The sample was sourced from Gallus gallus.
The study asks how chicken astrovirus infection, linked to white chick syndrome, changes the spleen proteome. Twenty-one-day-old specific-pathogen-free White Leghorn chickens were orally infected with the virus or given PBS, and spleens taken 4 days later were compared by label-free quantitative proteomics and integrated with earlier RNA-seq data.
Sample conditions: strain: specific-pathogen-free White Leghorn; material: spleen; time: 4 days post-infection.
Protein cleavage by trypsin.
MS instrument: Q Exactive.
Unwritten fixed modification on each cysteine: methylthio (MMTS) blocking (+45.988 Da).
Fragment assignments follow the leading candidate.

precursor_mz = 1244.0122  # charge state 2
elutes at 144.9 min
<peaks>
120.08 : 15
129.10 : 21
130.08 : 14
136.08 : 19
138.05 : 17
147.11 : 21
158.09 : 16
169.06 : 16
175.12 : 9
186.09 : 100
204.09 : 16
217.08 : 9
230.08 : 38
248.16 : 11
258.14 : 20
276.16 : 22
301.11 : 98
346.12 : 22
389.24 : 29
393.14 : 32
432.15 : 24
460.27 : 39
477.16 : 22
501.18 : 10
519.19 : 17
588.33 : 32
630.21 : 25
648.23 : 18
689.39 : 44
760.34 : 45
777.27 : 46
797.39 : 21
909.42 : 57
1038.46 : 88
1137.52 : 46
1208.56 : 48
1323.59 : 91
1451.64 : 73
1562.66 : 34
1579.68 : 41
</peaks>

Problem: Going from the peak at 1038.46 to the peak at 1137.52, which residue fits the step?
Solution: Measured gap 99.06 versus residue mass 99.07: a match to valine (V).

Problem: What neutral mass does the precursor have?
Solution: Result 2486.010 Da; calc: (m/z − 1.00728) × 2.

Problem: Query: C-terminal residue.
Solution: K (lysine).

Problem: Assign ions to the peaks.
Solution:
b2	186.09
b3	301.11
y12	1323.59
y9	1038.46
y13	1451.64
y8	909.42
y11	1208.56
b7	777.27
y10	1137.52
y6	689.39
y14	1579.68
y14-NH3	1562.66
y5	588.33
y3	389.24
b6-H2O	630.21
b4	432.15
int. SEE	346.12
y2	276.16
int. MSEE	477.16
y1	147.11
y1-H2O	129.10
y2-H2O	258.14
b6	648.23
b5	519.19
b2-NH3	169.06
a2	158.09
y1-NH3	130.08
b5-H2O	501.18
int. SE	217.08

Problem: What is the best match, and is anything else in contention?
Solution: NADMSEEMQQDAVECATQALEK (99%)

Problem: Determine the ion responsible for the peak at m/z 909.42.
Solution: That's y8 at m/z 909.42, in other words the last 8 residues (CATQALEK), charge 1+.

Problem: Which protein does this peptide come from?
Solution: Dynein light chain (RCJMB04_3n18, Q5F412), residues 10 to 31 (not unique: other genes encoding it, 1).